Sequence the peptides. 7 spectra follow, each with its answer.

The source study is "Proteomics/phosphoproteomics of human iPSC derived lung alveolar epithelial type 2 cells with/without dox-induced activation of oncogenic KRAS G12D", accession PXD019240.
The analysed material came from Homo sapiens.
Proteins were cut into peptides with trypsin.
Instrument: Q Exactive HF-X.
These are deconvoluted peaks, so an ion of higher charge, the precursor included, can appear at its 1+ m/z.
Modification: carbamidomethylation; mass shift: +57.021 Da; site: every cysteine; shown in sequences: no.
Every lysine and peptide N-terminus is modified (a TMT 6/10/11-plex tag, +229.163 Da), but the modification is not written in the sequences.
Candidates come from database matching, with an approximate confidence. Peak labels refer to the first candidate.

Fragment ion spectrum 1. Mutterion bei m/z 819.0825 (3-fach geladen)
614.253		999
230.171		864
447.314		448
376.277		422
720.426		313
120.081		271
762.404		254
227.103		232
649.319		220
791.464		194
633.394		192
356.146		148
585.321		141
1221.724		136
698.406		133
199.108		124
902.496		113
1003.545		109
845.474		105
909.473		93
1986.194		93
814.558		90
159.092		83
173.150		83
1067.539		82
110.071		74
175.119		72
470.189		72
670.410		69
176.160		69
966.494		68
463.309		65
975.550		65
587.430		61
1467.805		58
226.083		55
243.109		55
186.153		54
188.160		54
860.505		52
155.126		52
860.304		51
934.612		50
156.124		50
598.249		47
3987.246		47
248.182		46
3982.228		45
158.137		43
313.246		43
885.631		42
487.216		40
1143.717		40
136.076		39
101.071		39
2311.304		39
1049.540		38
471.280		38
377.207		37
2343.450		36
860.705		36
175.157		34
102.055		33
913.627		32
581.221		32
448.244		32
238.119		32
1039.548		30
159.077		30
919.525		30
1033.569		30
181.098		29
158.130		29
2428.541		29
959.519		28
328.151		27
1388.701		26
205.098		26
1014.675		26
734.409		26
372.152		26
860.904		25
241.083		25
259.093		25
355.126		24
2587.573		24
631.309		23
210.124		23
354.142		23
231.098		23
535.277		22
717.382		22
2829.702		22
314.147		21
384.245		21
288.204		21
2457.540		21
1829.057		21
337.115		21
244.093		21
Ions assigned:
| m/z | ion |
|---|---|
| 376.277 | y(1) +K |
| 447.314 | y(2) +A |
| 633.394 | y(3) +W |
| 720.426 | y(4) +S |
| 791.464 | y(5) +A |
| 919.525 | y(6) +Q |
| 1033.569 | y(7) +N |
| 1388.701 | y(10) +PEE |
| 377.207 | b(1) +M(ox) |
| 448.244 | b(2) +A |
| 535.277 | b(3) +S |
| 649.319 | b(4) +N |
| 762.404 | b(5) +I |
| 909.473 | b(6) +F |
| 966.494 | b(7) +G |
| 1067.539 | b(8) +T |
| 902.496 | y(6)-NH3 |
| 384.245 | b(2)-CH4SO |
| 471.280 | b(3)-CH4SO |
| 585.321 | b(4)-CH4SO |
| 631.309 | b(4)-H2O |
| 698.406 | b(5)-CH4SO |
| 845.474 | b(6)-CH4SO |
| 1003.545 | b(8)-CH4SO |
| 1049.540 | b(8)-H2O |
| 734.409 | a(5) |
| 1039.548 | a(8) |
| 314.147 | int NQA |
| 328.151 | int TPE |
| 354.142 | int ENQ-H2O |
| 356.146 | int PEE |
| 372.152 | int ENQ |
| 470.189 | int PEEN |
| 598.249 | int PEENQ |
| 101.071 | imm. Q |
| 102.055 | imm. E |
| 120.081 | imm. F |
| 159.092 | imm. W |
| 230.171 | tag ion |
Interpretation: M(ox)ASNIFGTPEENQASWAK
Conf.: 0.99
From protein: Jupiter microtubule associated homolog 1 (JPT1, Q9UK76)
Position in protein: 47-64

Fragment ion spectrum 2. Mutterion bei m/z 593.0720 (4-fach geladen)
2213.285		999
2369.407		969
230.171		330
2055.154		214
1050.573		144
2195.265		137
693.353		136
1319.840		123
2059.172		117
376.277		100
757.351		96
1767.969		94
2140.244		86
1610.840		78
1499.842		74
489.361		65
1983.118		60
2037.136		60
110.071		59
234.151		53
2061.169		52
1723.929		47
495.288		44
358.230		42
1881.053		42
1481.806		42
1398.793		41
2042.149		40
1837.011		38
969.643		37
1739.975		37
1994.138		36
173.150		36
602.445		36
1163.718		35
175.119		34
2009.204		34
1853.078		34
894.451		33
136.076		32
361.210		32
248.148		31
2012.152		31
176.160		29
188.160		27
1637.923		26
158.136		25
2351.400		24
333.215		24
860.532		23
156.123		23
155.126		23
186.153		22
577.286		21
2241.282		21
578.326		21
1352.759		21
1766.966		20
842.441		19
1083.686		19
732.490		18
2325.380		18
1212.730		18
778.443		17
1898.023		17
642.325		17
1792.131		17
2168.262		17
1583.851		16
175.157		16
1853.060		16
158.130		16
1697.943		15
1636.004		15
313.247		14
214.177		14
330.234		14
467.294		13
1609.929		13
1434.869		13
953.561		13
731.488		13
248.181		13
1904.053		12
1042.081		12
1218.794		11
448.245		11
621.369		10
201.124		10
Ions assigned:
| m/z | ion |
|---|---|
| 175.119 | y(1) +R |
| 969.643 | y(6) |
| 1083.686 | y(7) +N |
| 1212.730 | y(8) +E |
| 1398.793 | y(10) +GE |
| 1499.842 | y(11) +T |
| 358.230 | b(1) +Q |
| 495.288 | b(2) +H |
| 248.148 | b(2)++ |
| 642.325 | b(3) +M(ox) |
| 757.351 | b(4) +D |
| 578.326 | b(3)-CH4SO |
| 693.353 | b(4)-CH4SO |
| 330.234 | a(1) |
| 467.294 | a(2) |
| 110.071 | imm. H |
| 230.171 | tag ion |
Interpretation: QHM(ox)DITGEENPLNKLR
Conf.: 0.90
From protein: Aminopeptidase B (RNPEP, Q9H4A4)
Position in protein: 381-396

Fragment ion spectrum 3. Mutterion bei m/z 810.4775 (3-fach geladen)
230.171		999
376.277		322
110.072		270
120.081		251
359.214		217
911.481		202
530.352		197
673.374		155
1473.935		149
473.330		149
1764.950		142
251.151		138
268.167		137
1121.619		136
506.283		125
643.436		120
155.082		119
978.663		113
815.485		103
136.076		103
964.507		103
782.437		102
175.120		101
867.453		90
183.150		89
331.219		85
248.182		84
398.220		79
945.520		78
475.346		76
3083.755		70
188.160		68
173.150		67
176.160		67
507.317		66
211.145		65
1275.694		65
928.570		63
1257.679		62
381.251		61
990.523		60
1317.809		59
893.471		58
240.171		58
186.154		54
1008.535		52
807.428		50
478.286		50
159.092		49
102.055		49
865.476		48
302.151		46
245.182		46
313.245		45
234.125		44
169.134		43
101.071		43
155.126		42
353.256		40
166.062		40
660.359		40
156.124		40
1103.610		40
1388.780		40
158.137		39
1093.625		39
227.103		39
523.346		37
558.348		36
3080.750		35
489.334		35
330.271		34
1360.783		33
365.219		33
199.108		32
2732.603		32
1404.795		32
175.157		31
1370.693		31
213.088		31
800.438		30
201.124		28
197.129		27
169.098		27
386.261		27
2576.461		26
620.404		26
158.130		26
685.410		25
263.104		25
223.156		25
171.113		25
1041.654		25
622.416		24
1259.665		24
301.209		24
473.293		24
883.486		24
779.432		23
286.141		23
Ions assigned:
| m/z | ion |
|---|---|
| 376.277 | y(1) +K |
| 473.330 | y(2) +P |
| 530.352 | y(3) +G |
| 643.436 | y(4) +I |
| 815.485 | y(6) +GD |
| 928.570 | y(7) +I |
| 1041.654 | y(8) +I |
| 558.348 | b(3) +SLQ |
| 673.374 | b(4) +D |
| 911.481 | b(6) +HT |
| 1008.535 | b(7) +P |
| 1121.619 | b(8) +L |
| 1275.694 | b(10) +PG |
| 1388.780 | b(11) +I |
| 893.471 | b(6)-H2O |
| 990.523 | b(7)-H2O |
| 1103.610 | b(8)-H2O |
| 1257.679 | b(10)-H2O |
| 883.486 | a(6) |
| 1093.625 | a(8) |
| 1360.783 | a(11) |
| 268.167 | int LPG |
| 286.141 | int IGD |
| 365.219 | int PLPG |
| 381.251 | int LPGI |
| 101.071 | imm. Q |
| 110.072 | imm. H |
| 230.171 | tag ion |
Interpretation: SLQDHTPLPGIIIGDIGPK
Conf.: 0.99
From protein: Peroxisomal acyl-coenzyme A oxidase 2 (ACOX2, Q99424)
Position in protein: 226-244

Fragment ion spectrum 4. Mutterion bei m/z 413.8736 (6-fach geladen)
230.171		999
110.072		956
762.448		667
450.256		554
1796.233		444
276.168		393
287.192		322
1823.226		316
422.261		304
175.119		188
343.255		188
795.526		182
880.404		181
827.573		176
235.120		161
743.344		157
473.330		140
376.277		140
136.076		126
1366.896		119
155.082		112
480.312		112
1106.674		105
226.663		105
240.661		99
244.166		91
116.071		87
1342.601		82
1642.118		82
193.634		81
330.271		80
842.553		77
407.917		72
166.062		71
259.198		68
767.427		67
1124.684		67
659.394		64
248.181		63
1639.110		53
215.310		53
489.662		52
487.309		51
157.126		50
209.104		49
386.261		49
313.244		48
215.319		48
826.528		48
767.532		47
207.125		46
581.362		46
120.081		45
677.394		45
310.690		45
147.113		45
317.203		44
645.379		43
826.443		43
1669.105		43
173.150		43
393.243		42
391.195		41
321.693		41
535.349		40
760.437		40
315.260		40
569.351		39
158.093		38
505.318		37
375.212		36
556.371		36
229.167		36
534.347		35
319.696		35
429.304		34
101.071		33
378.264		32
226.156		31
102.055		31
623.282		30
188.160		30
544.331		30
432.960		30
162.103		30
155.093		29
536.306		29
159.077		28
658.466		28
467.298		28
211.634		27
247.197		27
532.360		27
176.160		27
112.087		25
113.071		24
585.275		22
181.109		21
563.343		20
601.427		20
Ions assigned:
| m/z | ion |
|---|---|
| 175.119 | y(1) +R |
| 276.168 | y(2) +T |
| 391.195 | y(3) +D |
| 585.275 | y(5) +GH |
| 743.344 | y(7) +AS |
| 880.404 | y(8) +H |
| 623.282 | y(11)++ +PMH |
| 1342.601 | y(12) +P |
| 287.192 | b(1) +G |
| 450.256 | b(2) +Y |
| 563.343 | b(3) +L |
| 158.093 | y(1)-NH3 |
| 259.198 | a(1) |
| 422.261 | a(2) |
| 535.349 | a(3) |
| 101.071 | imm. Q |
| 110.072 | imm. H |
| 112.087 | imm. R-NH3 |
| 136.076 | imm. Y |
| 230.171 | tag ion |
Interpretation: GYLGPPHQGPPMHHASGHDTR
Conf.: 0.99
From protein: Cleavage stimulation factor subunit 2 tau variant (CSTF2T, Q9H0L4)
Position in protein: 353-373

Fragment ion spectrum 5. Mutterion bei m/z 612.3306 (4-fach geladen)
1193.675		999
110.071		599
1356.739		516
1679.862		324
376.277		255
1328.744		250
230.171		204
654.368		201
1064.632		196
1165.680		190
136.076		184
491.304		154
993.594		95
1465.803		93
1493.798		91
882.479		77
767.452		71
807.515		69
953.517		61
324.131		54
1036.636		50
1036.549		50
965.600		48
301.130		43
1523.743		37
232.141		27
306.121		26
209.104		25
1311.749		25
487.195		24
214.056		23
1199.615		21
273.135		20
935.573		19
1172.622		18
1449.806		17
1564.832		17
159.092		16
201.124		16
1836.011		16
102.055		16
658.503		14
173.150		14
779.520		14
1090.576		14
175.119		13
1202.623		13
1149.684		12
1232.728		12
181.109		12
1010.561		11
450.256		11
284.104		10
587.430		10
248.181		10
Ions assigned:
| m/z | ion |
|---|---|
| 376.277 | y(1) +K |
| 491.304 | y(2) +D |
| 654.368 | y(3) +Y |
| 767.452 | y(4) +I |
| 882.479 | y(5) +D |
| 953.517 | y(6) +A |
| 1090.576 | y(7) +H |
| 450.256 | b(2) +GY |
| 807.515 | b(3) +K |
| 993.594 | b(4) +W |
| 1064.632 | b(5) +A |
| 1193.675 | b(6) +E |
| 1356.739 | b(7) +Y |
| 1493.798 | b(8) +H |
| 1564.832 | b(9) +A |
| 1679.862 | b(10) +D |
| 779.520 | a(3) |
| 965.600 | a(4) |
| 1036.636 | a(5) |
| 1165.680 | a(6) |
| 1328.744 | a(7) |
| 1465.803 | a(8) |
| 181.109 | int HA-CO |
| 209.104 | int HA |
| 273.135 | int YH-CO |
| 301.130 | int YH |
| 324.131 | int HAD |
| 487.195 | int YHAD |
| 102.055 | imm. E |
| 110.071 | imm. H |
| 136.076 | imm. Y |
| 159.092 | imm. W |
| 230.171 | tag ion |
Interpretation: GYKWAEYHADIYDK
Conf.: 0.99
From protein: 14 kDa phosphohistidine phosphatase (PHPT1, Q9NRX4)
Position in protein: 46-59

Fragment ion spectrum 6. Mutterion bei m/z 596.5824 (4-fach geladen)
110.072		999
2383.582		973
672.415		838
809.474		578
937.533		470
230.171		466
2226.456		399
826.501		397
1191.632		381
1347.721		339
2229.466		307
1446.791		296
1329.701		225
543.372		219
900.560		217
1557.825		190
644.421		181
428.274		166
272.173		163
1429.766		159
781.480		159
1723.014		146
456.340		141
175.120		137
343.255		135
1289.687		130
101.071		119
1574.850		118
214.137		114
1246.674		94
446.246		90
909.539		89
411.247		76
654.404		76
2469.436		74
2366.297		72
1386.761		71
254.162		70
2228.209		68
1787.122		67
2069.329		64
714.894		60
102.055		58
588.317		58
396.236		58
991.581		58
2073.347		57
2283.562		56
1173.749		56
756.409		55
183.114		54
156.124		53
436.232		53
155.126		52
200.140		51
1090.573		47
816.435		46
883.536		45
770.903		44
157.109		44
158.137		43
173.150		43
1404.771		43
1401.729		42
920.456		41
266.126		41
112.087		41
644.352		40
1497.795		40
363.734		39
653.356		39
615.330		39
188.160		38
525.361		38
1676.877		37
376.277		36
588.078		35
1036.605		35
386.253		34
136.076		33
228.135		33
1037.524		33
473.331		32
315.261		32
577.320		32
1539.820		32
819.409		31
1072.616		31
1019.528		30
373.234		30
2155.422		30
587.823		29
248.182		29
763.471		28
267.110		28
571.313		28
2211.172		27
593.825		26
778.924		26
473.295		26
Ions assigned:
| m/z | ion |
|---|---|
| 175.120 | y(1) +R |
| 272.173 | y(2) +P |
| 428.274 | y(3) +R |
| 900.560 | y(5) +KD |
| 1072.616 | y(7) +GD |
| 1246.674 | y(9) +SS |
| 1347.721 | y(10) +T |
| 1446.791 | y(11) +V |
| 1574.850 | y(12) +Q |
| 571.313 | y(13)+++ +H |
| 343.255 | b(1) +L |
| 456.340 | b(2) +L |
| 543.372 | b(3) +S |
| 672.415 | b(4) +E |
| 809.474 | b(5) +H |
| 937.533 | b(6) +Q |
| 1036.605 | b(7) +V |
| 157.109 | y(1)-H2O |
| 254.162 | y(2)-H2O |
| 411.247 | y(3)-NH3 |
| 883.536 | y(5)-NH3 |
| 615.330 | y(9)-NH3++ |
| 1329.701 | y(10)-H2O |
| 1429.766 | y(11)-NH3 |
| 714.894 | y(11)-H2O++ |
| 1557.825 | y(12)-NH3 |
| 778.924 | y(12)-H2O++ |
| 525.361 | b(3)-H2O |
| 654.404 | b(4)-H2O |
| 396.236 | b(5)-H2O++ |
| 315.261 | a(1) |
| 644.421 | a(4) |
| 781.480 | a(5) |
| 909.539 | a(6) |
| 200.140 | int QV-CO |
| 228.135 | int QV |
| 266.126 | int HQ |
| 267.110 | int EH |
| 473.295 | int DK |
| 588.317 | int DKD |
| 101.071 | imm. Q |
| 102.055 | imm. E |
| 110.072 | imm. H |
| 112.087 | imm. R-NH3 |
| 230.171 | tag ion |
Interpretation: LLSEHQVTSSGDKDRPR
Conf.: 0.99
From protein: Tyrosine-protein kinase ABL2 (ABL2, P42684)
Position in protein: 960-976

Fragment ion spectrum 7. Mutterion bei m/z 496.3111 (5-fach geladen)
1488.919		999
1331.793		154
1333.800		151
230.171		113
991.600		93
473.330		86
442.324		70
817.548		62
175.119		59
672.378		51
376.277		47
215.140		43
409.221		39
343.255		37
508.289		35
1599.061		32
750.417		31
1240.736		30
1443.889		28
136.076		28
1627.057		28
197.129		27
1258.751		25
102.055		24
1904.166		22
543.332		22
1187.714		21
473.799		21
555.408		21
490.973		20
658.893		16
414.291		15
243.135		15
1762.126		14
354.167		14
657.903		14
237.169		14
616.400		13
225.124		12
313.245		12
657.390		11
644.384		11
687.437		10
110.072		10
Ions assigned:
| m/z | ion |
|---|---|
| 376.277 | y(1) +K |
| 473.330 | y(2) +P |
| 237.169 | y(2)++ |
| 343.255 | b(1) +L |
| 442.324 | b(2) +V |
| 555.408 | b(3) +I |
| 1627.057 | b(8) |
| 1904.166 | b(10) +YN |
| 1599.061 | a(8) |
| 136.076 | imm. Y |
| 230.171 | tag ion |
Interpretation: LVIQDKNKYNTPK
Conf.: 0.90
From protein: Large ribosomal subunit protein uL18 (RPL5, P46777)
Position in protein: 36-48